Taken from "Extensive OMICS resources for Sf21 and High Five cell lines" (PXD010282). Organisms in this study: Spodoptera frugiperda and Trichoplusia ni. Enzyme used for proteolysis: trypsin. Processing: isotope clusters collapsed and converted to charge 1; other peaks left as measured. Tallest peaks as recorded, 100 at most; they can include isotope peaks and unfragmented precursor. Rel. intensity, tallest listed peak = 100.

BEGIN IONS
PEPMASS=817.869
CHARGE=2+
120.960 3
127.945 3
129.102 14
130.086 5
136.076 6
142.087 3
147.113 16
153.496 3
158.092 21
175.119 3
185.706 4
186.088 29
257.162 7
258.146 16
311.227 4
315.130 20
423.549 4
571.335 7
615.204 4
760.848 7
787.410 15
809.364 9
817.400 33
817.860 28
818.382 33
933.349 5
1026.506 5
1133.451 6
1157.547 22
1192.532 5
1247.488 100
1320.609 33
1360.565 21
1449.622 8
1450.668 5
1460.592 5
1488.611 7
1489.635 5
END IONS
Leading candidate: NAEYDQFLEDLQK + a sodium ion in place of a proton (+21.982 Da) (site open) 0.90
Peak labels: {"147.113": "y1", "1157.547": "y9", "1320.609": "y10", "760.848": "y12(2+)", "186.088": "b2", "315.130": "b3", "615.204": "b5", "1247.488": "b10", "1360.565": "b11", "129.102": "y1-H2O", "130.086": "y1-NH3", "257.162": "y2-H2O", "258.146": "y2-NH3", "158.092": "a2", "809.364": "p-NH3(2+)", "136.076": "Imm-Y"}